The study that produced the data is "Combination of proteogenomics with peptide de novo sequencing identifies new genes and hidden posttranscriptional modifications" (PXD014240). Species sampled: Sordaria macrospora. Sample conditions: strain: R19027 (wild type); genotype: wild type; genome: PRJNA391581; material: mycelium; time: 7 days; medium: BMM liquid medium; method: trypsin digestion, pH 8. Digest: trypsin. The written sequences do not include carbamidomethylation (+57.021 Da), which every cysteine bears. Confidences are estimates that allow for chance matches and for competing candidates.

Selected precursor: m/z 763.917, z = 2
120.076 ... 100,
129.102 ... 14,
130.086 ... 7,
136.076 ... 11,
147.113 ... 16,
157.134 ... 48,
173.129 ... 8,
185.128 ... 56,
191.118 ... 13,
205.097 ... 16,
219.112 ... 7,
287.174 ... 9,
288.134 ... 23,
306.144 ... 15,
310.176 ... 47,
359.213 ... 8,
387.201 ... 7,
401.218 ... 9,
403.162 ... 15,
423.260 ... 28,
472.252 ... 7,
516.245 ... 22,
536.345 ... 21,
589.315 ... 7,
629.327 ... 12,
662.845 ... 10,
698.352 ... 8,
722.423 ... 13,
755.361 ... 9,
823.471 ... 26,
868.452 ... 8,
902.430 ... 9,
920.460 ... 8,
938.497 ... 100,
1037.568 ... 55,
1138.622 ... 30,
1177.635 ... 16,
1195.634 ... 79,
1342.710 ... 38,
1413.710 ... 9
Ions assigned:
147.113  y(1) +K
310.176  y(2) +Y
423.260  y(3) +I
536.345  y(4) +L
722.423  y(5) +W
823.471  y(6) +T
938.497  y(7) +D
1037.568  y(8) +V
1138.622  y(9) +T
1195.634  y(10) +G
1342.710  y(11) +F
185.128  b(2) +LA
129.102  y(1)-H2O
130.086  y(1)-NH3
1177.635  y(10)-H2O
589.315  y(10)-H2O++
662.845  y(11)-H2O++
472.252  b(5)-H2O
157.134  a(2)
191.118  int. AF-CO
205.097  int. FG
219.112  int. AF
288.134  int. TW
306.144  int. FGT
401.218  int. TWL
403.162  int. DTW
516.245  int. DTWL
136.076  Y immonium
Candidates, best first:
- LAFGTVDTWLIYK - 0.99
Elemental formula: C75H111N15O19
Monoisotopic mass: 1525.8181 Da
Cleavages seen: 11 of 12
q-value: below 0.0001
Source protein: glycerol kinase (SMACR_07929, A0A8S8ZG66)
Observed mass: 1525.819 Da
Stretches of unproven order: L1-A2